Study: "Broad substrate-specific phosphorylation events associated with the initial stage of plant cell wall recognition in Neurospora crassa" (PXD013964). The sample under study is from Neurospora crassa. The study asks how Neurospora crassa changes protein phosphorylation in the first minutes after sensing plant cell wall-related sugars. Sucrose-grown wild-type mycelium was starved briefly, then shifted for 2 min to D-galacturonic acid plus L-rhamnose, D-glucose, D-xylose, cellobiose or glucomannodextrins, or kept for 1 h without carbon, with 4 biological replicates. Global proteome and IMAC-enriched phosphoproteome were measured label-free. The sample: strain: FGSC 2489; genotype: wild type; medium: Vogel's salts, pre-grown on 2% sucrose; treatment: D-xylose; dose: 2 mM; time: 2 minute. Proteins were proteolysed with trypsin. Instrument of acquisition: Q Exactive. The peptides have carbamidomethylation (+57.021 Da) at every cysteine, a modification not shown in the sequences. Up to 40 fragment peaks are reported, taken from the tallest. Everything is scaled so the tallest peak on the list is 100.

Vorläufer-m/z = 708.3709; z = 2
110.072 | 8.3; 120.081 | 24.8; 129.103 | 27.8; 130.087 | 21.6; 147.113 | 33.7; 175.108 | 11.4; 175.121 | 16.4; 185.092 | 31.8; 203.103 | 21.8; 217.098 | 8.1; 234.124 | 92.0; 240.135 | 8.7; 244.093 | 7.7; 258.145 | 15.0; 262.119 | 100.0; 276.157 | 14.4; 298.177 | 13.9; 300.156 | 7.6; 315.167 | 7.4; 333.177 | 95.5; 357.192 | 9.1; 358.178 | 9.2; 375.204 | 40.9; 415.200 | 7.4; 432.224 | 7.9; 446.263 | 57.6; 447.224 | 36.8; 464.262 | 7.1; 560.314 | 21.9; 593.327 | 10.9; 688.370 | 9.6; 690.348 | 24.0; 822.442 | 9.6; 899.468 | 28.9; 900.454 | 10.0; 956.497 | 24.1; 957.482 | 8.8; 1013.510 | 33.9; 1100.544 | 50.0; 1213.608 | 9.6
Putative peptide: TTLSGGPNQIGSGAR
Certainty: probable, 90%
Also possible: nothing close
Calculated monoisotopic mass: 1414.7165 Da
Precursor error: +7.6 ppm
Matched intensity: 35%
Backbone bonds with an ion: 9 of 14
Precursor neutral mass: 1414.727 Da
Explained peaks: {"y12": 1100.544, "y5": 447.224, "y11": 1013.510, "b2-H2O": 185.092, "y9": 899.468, "y10": 956.497, "y6": 560.314, "b2": 203.103, "y1": 175.121, "internal LSG": 258.145, "b3-H2O": 298.177, "a2": 175.108, "y7": 688.370, "y13": 1213.608, "internal LSG-H2O": 240.135, "internal LSGG": 315.167}